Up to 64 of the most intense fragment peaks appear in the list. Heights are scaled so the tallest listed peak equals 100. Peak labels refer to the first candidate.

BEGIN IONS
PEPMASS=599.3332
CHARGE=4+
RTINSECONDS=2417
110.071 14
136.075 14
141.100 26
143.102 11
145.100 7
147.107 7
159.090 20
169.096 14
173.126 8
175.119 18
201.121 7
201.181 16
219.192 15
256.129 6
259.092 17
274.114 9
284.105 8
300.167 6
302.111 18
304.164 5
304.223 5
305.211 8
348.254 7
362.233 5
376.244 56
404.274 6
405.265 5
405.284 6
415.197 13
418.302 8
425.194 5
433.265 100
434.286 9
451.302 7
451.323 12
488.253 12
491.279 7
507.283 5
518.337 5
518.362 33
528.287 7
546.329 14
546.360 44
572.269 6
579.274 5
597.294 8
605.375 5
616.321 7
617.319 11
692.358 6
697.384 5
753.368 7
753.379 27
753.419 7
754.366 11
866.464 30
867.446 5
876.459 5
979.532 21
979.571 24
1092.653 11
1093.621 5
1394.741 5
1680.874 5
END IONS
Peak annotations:
110.071 → Imm-H
159.090 → Imm-W
169.096 → int PA
175.119 → y1
201.121 → int SI
256.129 → int PAS
300.167 → int WL
302.111 → int DW
305.211 → cleaved tag
348.254 → a1
376.244 → b1
405.284 → a2
415.197 → int IDW
433.265 → b2
488.253 → y4
518.362 → a3
546.360 → b3
616.321 → y5
697.384 → y11++
753.379 → y6
866.464 → y7
867.446 → y15-H2O++
876.459 → y15++
979.532 → y8
1680.874 → y14
Proposed sequence: [iTRAQ8plex]-AGLPASSIDWLLLHQANQR, probability 99%
Monoisotopic mass: 2393.3122 Da | Matched intensity: 58% | Neutral mass: 2393.304 Da

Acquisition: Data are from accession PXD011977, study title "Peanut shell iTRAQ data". Species sampled: Arachis hypogaea. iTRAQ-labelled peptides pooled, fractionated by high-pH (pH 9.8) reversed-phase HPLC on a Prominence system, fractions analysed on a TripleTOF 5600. Conditions of this sample: run type: fraction series; material: shell; extract: high-pH reversed-phase peptide fraction; itraq channels: mixed treatment conditions. Digestion protease: trypsin. Data acquired on TripleTOF 5600.